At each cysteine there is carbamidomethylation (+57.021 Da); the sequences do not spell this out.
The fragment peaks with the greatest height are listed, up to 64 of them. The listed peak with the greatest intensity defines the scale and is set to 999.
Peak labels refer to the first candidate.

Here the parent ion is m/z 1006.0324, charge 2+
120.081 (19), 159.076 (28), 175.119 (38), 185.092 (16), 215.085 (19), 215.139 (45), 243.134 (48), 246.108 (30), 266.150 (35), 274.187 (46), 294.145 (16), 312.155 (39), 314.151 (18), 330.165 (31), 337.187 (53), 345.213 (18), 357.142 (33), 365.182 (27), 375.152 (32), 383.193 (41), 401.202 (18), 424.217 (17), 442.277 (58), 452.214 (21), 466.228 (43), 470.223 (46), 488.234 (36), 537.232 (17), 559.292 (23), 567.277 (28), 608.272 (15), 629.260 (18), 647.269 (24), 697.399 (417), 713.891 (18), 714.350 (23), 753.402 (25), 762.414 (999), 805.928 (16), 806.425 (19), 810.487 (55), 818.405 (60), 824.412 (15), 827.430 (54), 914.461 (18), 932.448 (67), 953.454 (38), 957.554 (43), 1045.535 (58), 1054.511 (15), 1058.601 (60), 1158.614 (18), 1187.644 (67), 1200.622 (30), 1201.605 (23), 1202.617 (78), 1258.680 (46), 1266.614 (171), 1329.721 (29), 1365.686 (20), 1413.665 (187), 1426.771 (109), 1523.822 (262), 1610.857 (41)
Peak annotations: [(175.119, "y1 +R"), (442.277, "y4 +PVA"), (697.399, "y7 +PSA"), (810.487, "y8 +I"), (957.554, "y9 +F"), (1058.601, "y10 +T"), (1187.644, "y11 +E"), (1258.680, "y12 +A"), (1329.721, "y13 +A"), (1426.771, "y14 +P"), (713.891, "y14^2+"), (1523.822, "y15 +P"), (762.414, "y15^2+"), (1610.857, "y16 +S"), (805.928, "y16^2+"), (243.134, "b2 +EI"), (330.165, "b3 +S"), (401.202, "b4 +A"), (488.234, "b5 +S"), (824.412, "b9"), (953.454, "b10 +E"), (1054.511, "b11 +T"), (753.402, "y15-18^2+"), (312.155, "b3-18"), (383.193, "b4-18"), (470.223, "b5-18"), (567.277, "b6-18"), (215.139, "a2"), (159.076, "internal SA"), (185.092, "internal SP"), (246.108, "internal SAS"), (266.150, "internal PPA"), (337.187, "internal PPAA"), (466.228, "internal PPAAE"), (120.081, "imm. F"), (806.425, "y16^2+ isotope")]
Candidate: EISASPPAAETFIPSAPVAR 99%
Mods: none
Calculated mass: 2010.0422 Da
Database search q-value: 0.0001
Protein: Uncharacterized protein (Mp_3g06930, A0AAF6AY61)
Location: 369-388
Neutral mass: 2010.050 Da
Order not fixed by the main ion series: E1-I2, P14-A16, P17-A19

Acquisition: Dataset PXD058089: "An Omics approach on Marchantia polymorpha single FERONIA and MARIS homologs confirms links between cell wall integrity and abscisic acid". Biological source: Marchantia polymorpha. Experimental condition: run type: fraction series; material: thallus with rhizoids; pooled conditions: Tak-1, Tak-2, Mpfer-1, Mpmri-1; extract: strong cation exchange fractionation; fraction: SCX fraction 5. Protease: trypsin. The instrument in this experiment was Q Exactive Plus; ions were fragmented by HCD.